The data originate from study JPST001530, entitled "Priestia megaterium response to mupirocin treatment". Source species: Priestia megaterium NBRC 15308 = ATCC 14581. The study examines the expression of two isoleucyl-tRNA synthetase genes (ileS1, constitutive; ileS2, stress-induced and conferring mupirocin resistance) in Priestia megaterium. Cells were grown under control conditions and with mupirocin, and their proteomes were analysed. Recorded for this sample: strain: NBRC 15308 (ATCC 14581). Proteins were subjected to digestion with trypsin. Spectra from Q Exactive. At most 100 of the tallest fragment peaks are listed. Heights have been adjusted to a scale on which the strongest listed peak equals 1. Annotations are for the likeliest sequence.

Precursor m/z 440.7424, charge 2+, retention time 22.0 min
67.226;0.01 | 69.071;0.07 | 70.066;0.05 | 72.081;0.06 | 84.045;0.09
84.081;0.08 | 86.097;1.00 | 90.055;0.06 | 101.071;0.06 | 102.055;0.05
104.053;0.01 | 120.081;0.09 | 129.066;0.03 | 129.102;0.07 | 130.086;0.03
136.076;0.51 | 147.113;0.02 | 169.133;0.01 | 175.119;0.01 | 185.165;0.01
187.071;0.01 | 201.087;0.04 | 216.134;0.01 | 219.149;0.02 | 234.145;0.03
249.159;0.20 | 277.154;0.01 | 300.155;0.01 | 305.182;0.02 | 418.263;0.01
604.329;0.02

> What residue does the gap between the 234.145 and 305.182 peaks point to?
gap=71.037; residue=alanine (A); residue mass=71.037

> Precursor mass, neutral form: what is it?
879.470 Da, obtained as 2 × (m/z − 1.00728).

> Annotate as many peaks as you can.
y1 +K at 147.113, y2 +S at 234.145, y3 +A at 305.182, y4 +I at 418.263, y6 +GE at 604.329, b2 +IY at 277.154, y1-H2O at 129.102, y1-NH3 at 130.086, y2-H2O at 216.134, a2 at 249.159, internal GE at 187.071, internal GEI at 300.155, Imm-E-H2O at 84.045, Imm-K-NH3 at 84.081, Imm-L/I at 86.097, Imm-E at 102.055, Imm-Y at 136.076

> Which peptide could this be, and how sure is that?
IYGEIASK (confidence 0.99)

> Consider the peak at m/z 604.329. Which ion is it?
The peak at m/z 604.329 is y6: the last 6 residues (GEIASK), charge 1+.